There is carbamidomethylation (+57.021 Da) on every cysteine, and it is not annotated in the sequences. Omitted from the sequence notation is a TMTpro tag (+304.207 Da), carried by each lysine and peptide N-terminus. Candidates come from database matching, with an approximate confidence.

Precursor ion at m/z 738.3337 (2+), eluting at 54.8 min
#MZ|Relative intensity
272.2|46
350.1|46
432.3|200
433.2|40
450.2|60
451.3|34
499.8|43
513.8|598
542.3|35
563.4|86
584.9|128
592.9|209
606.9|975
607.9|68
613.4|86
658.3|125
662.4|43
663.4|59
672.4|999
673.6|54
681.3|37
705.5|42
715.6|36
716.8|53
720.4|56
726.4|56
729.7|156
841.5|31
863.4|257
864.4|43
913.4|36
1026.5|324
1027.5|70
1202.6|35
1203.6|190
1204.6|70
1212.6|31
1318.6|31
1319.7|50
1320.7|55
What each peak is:
450.2 → y3
613.4 → y4
913.4 → y6
563.4 → b2
726.4 → b3
863.4 → b4
1026.5 → b5
513.8 → b5^2
1212.6 → b6
606.9 → b6^2
672.4 → b7^2
432.3 → b4^2 or y3-H2O
729.7 → precursor-H2O^2
864.4 → b4 M+1
1027.5 → b5 M+1
Possible sequences:
1. EEYHYWMN, probability 99%
PTMs: only the fixed ones; Molecular formula: C62[13C]7H91N13[15N]2O19S; Intensity explained: 71%; Backbone bonds with an ion: 6 of 7; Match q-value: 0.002; Organism: Homo sapiens; Neutral mass: 1474.653 Da

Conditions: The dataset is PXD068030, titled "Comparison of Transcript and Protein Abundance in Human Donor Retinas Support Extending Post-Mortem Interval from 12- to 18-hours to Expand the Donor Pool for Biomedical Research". The sample was taken from Homo sapiens. Sample details: material: retina (macular punch inferior to fovea); mixed in multiplex: post-mortem interval 12 h and 18 h, 7 donors; fraction: high pH fraction 21% acetonitrile. The enzyme used for digestion was trypsin. Fragmentation was carried out by CID, with Orbitrap Eclipse as the instrument. Fragment masses are of low resolution, good to about 0.5 m/z.